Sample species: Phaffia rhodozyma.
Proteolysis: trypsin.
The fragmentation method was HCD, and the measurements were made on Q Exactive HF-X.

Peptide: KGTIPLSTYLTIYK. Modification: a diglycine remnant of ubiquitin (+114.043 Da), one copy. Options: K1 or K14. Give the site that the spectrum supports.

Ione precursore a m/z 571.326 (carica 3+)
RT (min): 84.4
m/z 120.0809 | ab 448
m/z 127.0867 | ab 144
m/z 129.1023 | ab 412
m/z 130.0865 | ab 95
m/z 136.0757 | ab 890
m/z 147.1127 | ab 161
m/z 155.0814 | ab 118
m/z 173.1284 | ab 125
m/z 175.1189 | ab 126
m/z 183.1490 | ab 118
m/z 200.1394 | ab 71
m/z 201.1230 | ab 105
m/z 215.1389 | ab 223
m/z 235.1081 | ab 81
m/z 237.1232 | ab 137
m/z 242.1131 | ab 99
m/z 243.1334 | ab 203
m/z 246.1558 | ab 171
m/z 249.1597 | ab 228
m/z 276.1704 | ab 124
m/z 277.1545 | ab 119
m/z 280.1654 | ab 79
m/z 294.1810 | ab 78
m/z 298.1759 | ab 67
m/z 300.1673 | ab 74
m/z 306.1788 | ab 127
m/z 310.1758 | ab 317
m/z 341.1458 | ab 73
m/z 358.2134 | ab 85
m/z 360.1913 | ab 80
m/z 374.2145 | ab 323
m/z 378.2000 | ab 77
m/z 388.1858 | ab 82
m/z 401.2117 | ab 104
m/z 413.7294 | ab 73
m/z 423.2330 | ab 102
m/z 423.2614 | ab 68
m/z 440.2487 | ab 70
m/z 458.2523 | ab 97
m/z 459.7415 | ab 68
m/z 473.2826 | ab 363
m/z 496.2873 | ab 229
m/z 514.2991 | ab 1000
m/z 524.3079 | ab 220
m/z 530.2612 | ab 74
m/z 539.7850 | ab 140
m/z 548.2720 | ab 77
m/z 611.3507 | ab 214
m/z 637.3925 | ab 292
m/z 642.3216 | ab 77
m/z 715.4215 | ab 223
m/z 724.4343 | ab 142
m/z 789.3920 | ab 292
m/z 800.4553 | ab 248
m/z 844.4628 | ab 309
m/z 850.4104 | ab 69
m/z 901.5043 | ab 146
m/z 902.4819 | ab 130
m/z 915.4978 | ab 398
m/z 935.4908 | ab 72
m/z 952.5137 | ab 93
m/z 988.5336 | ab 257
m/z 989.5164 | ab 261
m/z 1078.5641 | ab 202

y2 at 310.1758, b4 at 514.2991 and y5 at 637.3925 will fit K1 but will not fit K14. So it is K1: K(gg)GTIPLSTYLTIYK.

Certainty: 99%
Fragment ions:
147.1127  y1 +K
310.1758  y2 +Y
423.2614  y3 +I
524.3079  y4 +T
637.3925  y5 +L
800.4553  y6 +Y
901.5043  y7 +T
988.5336  y8 +S
300.1673  b2 +K(gg)G
401.2117  b3 +T
514.2991  b4 +I
611.3507  b5 +P
306.1788  b5^2
724.4343  b6 +L
129.1023  y1-18
130.0865  y1-17
496.2873  b4-18
280.1654  int(PLS-18)
298.1759  int(PLS)
360.1913  int(TYL-18)
378.2000  int(TYL)
136.0757  immonium Y
Likely interfering peptide: GPSLFQGYFK, charge 2, m/z 572.30; its peaks: b2 155.0814, b3 242.1131, y2 294.1810, y5 642.3216, y6 789.3920, b8 850.4104, y7 902.4819